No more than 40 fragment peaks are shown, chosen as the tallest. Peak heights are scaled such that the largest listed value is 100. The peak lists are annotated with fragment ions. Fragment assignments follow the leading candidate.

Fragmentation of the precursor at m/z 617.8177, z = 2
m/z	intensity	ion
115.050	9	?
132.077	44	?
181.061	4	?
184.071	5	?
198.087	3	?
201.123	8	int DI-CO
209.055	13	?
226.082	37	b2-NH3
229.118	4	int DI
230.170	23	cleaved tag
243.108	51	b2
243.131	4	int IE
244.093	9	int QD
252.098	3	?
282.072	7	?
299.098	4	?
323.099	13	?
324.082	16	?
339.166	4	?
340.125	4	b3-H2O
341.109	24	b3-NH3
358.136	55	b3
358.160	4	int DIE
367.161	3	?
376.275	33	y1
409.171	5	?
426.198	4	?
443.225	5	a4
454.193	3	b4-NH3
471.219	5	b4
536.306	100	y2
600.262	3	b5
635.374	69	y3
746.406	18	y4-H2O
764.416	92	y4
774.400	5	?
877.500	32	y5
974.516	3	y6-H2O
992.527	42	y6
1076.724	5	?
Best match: NQDIEVC(+57.02)K(+229.16)
How sure: 0.99
Not ruled out: none found
Modified residues: carbamidomethylation on C7 and a TMT 6/10/11-plex tag on K8; Formula: C48[13C]4H88N13[15N]O18S; Matched intensity: 81%; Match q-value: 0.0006; Order not shown by the fragments: N1-Q2

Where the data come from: The sample was obtained from Chryseobacterium sp. P567. Conditions of this sample: strain: WX1; material: cells; time: 24 h; medium: doxycycline degradation medium. The digesting enzyme was trypsin. Fragment spectra were generated by HCD and measured on Orbitrap Exploris 480.